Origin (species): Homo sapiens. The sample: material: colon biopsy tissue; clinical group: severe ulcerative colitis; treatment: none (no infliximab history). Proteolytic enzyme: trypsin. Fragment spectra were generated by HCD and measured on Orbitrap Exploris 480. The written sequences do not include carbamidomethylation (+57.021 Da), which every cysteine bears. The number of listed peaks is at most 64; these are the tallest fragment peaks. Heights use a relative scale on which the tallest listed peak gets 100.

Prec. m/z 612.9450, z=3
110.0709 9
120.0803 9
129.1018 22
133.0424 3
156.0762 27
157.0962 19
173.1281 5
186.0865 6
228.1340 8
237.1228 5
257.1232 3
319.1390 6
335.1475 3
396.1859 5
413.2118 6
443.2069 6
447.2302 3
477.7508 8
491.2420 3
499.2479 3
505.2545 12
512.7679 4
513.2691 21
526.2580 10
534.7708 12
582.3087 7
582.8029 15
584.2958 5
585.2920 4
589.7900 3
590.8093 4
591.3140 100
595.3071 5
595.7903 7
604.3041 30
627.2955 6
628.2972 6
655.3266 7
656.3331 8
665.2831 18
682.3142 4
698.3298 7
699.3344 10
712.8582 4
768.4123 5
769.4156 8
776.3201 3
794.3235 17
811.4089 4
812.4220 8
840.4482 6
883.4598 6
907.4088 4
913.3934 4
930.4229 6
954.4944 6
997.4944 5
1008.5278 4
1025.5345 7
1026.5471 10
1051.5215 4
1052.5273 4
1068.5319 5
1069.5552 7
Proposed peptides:
1. SLCHGK(carb)GFLECGICR - doubtful
2. (carb)-SLCHGKGFLECGICR - doubtful
Same sequence; the site is what is uncertain.
Peak identities (first sequence):
m/z 110.0709: imm. H
m/z 120.0803: imm. F
m/z 133.0424: imm. C(cam)
m/z 173.1281: a2+
m/z 335.1475: y2+
m/z 505.2545: y4+
m/z 665.2831: y5+
m/z 776.3201: y6-H2O+
m/z 794.3235: y6+
m/z 907.4088: y7+
m/z 913.3934: b8-NH3+
m/z 930.4229: b8+